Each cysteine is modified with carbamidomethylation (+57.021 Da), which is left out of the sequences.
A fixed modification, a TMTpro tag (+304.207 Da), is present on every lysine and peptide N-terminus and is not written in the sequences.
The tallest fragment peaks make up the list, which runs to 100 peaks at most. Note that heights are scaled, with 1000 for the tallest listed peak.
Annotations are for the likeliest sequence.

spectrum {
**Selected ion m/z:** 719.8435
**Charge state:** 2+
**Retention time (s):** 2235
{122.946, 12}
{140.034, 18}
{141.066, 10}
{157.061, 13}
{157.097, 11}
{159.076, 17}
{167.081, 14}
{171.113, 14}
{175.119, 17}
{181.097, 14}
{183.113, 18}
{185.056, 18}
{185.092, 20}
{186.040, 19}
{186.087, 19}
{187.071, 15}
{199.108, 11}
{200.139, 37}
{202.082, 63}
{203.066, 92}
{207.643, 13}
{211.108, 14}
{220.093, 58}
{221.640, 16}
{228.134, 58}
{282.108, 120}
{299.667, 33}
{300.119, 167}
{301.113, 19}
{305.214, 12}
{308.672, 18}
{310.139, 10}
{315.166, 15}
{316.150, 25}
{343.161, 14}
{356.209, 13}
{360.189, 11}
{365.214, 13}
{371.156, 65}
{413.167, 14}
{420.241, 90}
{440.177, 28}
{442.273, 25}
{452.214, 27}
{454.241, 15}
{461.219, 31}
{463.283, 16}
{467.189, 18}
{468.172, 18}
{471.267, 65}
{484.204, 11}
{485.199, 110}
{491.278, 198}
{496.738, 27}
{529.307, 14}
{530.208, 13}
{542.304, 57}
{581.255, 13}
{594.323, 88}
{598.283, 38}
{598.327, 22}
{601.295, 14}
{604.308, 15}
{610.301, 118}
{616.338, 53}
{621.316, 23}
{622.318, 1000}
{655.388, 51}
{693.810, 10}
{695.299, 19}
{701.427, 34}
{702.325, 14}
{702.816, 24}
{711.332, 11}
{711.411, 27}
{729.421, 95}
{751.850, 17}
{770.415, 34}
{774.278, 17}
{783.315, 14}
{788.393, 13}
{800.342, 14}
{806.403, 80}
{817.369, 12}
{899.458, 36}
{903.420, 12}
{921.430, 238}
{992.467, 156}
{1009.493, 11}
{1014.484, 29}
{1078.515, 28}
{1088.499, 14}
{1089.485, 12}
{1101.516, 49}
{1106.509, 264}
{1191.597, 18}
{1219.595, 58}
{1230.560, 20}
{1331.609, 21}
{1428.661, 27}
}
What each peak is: 220.093 y2; 817.369 y8; 420.241 b1; 491.278 b2; 622.318 b3; 806.403 b5; 921.430 b6; 992.467 b7; 1106.509 b8; 1219.595 b9; 202.082 y2-H2O; 203.066 y2-NH3; 315.166 y3-H2O; 316.150 y3-NH3; 800.342 y8-NH3; 604.308 b3-H2O; 788.393 b5-H2O; 903.420 b6-H2O; 1088.499 b8-H2O; 1089.485 b8-NH3; 463.283 a2; 594.323 a3; 1078.515 a8; 1191.597 a9; 711.332 p-NH3++; 157.097 int(PS-CO); 159.076 int(DA-CO); 167.081 int(PS-H2O); 185.092 int(PS); 186.087 int(AN); 187.071 int(DA); 200.139 int(NL-CO); 228.134 int(NL); 282.108 int(PSD-H2O); 300.119 int(PSD); 301.113 int(DAN); 371.156 int(PSDA); 485.199 int(PSDAN); 598.283 int(PSDANL); 305.214 tag ion
First choice: DAMPSDANLNS, probability 0.99
Mods: only the fixed ones; Elemental formula: C52[13C]7H96N14[15N]2O23S; Share of listed intensity explained: 69%; Bond coverage: 8 of 10; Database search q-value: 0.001; Source protein: Protein phosphatase 3 catalytic subunit alpha (Ppp3ca, P63328); Protein positions: 488-498; Taxon: Mus musculus; Precursor neutral mass: 1437.672 Da; Termini: one end was not made by the enzyme

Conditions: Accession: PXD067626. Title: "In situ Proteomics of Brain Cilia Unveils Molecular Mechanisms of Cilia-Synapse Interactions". Organism of origin: Mus musculus. Conditions of this sample: extract: streptavidin-enriched biotinylated proteins; fraction: fraction 1. Protein cleavage by trypsin. Fragmented using HCD.